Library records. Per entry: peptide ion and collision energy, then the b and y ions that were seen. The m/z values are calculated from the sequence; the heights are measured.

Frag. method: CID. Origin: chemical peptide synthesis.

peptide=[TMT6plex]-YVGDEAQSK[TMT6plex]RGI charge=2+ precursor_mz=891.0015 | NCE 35
345.224	1	y3
393.234	20	b1
492.302	14	b2
494.809	5	y7²⁺
549.323	5	b3
559.330	52	y8²⁺
616.843	2	y9²⁺
645.354	3	y10²⁺
664.350	100	b4
694.888	10	y11²⁺
702.482	6	y4
718.893	4	b9²⁺
789.514	12	y5
793.393	25	b5
796.943	29	b10²⁺
825.454	11	b11²⁺
864.430	5	b6
917.573	5	y6
988.610	29	y7
992.489	7	b7
1079.521	3	b8
1117.653	83	y8
1232.680	5	y9
1289.701	21	y10
1388.770	18	y11
1436.779	2	b9

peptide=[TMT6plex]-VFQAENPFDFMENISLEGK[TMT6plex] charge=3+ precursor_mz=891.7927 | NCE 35
329.239	7	b1
376.276	37	y1
433.297	67	y2
562.340	63	y3
604.366	11	b3
675.424	30	y4
698.871	7	y10²⁺
756.384	22	y11²⁺
762.456	100	y5
804.445	26	b5
829.919	7	y12²⁺
875.540	22	y6
878.445	7	y13²⁺
918.488	26	b6
935.466	4	y14²⁺
989.583	7	y7
999.988	22	y15²⁺
1015.541	7	b7
1099.536	7	y17²⁺
1118.625	7	y8
1162.609	7	b8
1249.666	7	y9
1277.636	7	b9
1424.705	11	b10
1555.745	7	b11
1684.788	4	b12
1911.915	4	b14

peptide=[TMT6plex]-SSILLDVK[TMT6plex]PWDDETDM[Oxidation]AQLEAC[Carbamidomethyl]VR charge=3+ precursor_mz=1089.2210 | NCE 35
505.255	15	y4
517.318	12	b3
630.402	19	b4
657.924	54	b8²⁺
743.486	12	b5
747.382	15	y6
799.490	15	b10²⁺
834.846	4	y14²⁺
857.003	100	b11²⁺
858.513	96	b6
875.440	12	y7
914.516	65	b12²⁺
927.885	12	y15²⁺
946.477	15	y8
957.582	23	b7
976.412	15	y16²⁺
979.038	19	b13²⁺
1029.562	46	b14²⁺
1155.041	12	y17²⁺
1160.593	8	b16²⁺
1196.111	12	b17²⁺
1204.575	58	y18²⁺
1208.540	4	y10
1260.141	19	b18²⁺
1262.088	8	y19²⁺
1309.588	12	y11
1314.840	15	b8
1316.683	27	b19²⁺
1318.630	19	y20²⁺
1381.204	15	b20²⁺
1411.892	8	b9
1416.723	4	b21²⁺
1431.714	8	y22²⁺
1438.630	19	y12
1546.272	15	b23²⁺
1553.657	27	y13
1668.684	4	y14
1951.816	12	y16

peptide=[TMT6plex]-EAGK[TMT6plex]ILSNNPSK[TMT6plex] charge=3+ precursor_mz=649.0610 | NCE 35
359.213	9	b1
376.276	13	y1
422.768	16	b4²⁺
430.250	5	b2
463.308	8	y2
479.310	27	b5²⁺
487.271	2	b3
535.852	26	b6²⁺
551.327	1	y8²⁺
560.361	64	y3
579.368	24	b7²⁺
636.390	31	b8²⁺
674.403	14	y4
693.411	100	b9²⁺
729.956	3	y9²⁺
741.938	3	b10²⁺
758.467	10	y10²⁺
785.454	13	b11²⁺
788.446	9	y5
793.985	33	y11²⁺
844.529	3	b4
875.478	20	y6
957.613	3	b5
988.562	8	y7
1070.697	2	b6
1101.646	2	y8
1157.729	2	b7
1385.815	2	b9

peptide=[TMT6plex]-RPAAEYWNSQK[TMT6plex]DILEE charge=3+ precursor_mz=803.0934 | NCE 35
377.724	6	b5²⁺
386.271	3	b1
459.256	5	b6²⁺
552.295	9	b7²⁺
609.317	17	b8²⁺
652.848	8	y9²⁺
716.862	6	b10²⁺
754.441	100	b5
895.491	14	b11²⁺
917.504	6	b6
953.005	44	b12²⁺
975.556	8	y6
1009.547	30	b13²⁺
1011.505	3	y15²⁺
1066.089	26	b14²⁺
1103.615	6	y7
1130.610	8	b15²⁺
1190.647	5	y8
1217.626	3	b8
1304.690	5	y9

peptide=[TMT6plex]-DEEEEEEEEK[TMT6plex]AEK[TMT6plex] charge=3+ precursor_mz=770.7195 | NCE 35
345.197	32	b1
376.276	41	y1
467.310	77	y4²⁺
474.240	32	b2
505.318	27	y2
531.832	61	y5²⁺
576.355	53	y3
596.353	73	y6²⁺
603.282	26	b3
660.874	74	y7²⁺
725.396	64	y8²⁺
732.325	40	b4
789.917	47	y9²⁺
854.438	47	y10²⁺
861.368	51	b5
867.902	78	b10²⁺
903.420	47	b11²⁺
918.959	54	y11²⁺
933.613	14	y4
967.941	100	b12²⁺
983.481	81	y12²⁺
990.410	52	b6
1062.656	8	y5
1119.453	39	b7
1191.698	4	y6
1248.495	37	b8
1320.741	3	y7
1377.538	24	b9
1578.826	2	y9
1934.875	1	b12

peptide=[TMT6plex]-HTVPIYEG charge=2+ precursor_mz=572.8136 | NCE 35
205.082	2	y2
367.229	2	b1
368.145	16	y3
389.245	9	b5²⁺
468.277	7	b2
470.776	25	b6²⁺
481.229	1	y4
535.298	100	b7²⁺
567.345	16	b3
578.282	7	y5
664.398	1	b4
677.350	2	y6
777.482	28	b5
778.398	12	y7
940.545	15	b6

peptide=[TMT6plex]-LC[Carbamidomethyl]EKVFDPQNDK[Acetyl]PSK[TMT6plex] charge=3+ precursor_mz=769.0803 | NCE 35
280.684	1	y3²⁺
365.737	3	y4²⁺
376.276	7	y1
430.249	2	b5²⁺
463.308	3	y2
480.272	2	y6²⁺
503.783	25	b6²⁺
544.301	2	y7²⁺
560.361	100	y3
561.297	26	b7²⁺
592.827	34	y8²⁺
609.823	2	b8²⁺
650.341	7	y9²⁺
673.852	4	b9²⁺
723.875	3	y10²⁺
730.466	17	y4
760.422	16	b4
788.387	6	b11²⁺
837.457	14	y12²⁺
845.493	7	y5
859.491	5	b5
873.440	74	b12²⁺
921.966	1	b13²⁺
959.536	6	y6
965.483	3	b14²⁺
1006.559	40	b6
1121.586	36	b7
1184.647	3	y8
1299.674	2	y9
1346.698	2	b9
1575.767	1	b11

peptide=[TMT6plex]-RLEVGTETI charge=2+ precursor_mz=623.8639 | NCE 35
233.150	6	y2
364.237	4	b4²⁺
386.271	7	b1
392.748	3	b5²⁺
443.271	10	b6²⁺
463.240	1	y4
499.355	12	b2
507.793	100	b7²⁺
558.317	68	b8²⁺
628.398	4	b3
727.466	6	b4
784.488	4	b5
861.456	2	y8
885.536	5	b6
1014.578	15	b7
1115.626	2	b8

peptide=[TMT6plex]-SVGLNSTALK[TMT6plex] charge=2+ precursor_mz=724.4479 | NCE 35
317.202	51	b1
376.276	85	y1
416.271	38	b2
431.763	1	y6²⁺
473.292	53	b3
488.305	3	y7²⁺
489.360	57	y2
516.816	2	y8²⁺
560.397	53	y3
566.350	5	y9²⁺
586.376	62	b4
661.445	46	y4
700.419	64	b5
748.477	54	y5
787.451	30	b6
862.520	83	y6
888.499	30	b7
959.536	59	b8
975.604	25	y7
1032.625	100	y8
1072.620	56	b9
1131.693	43	y9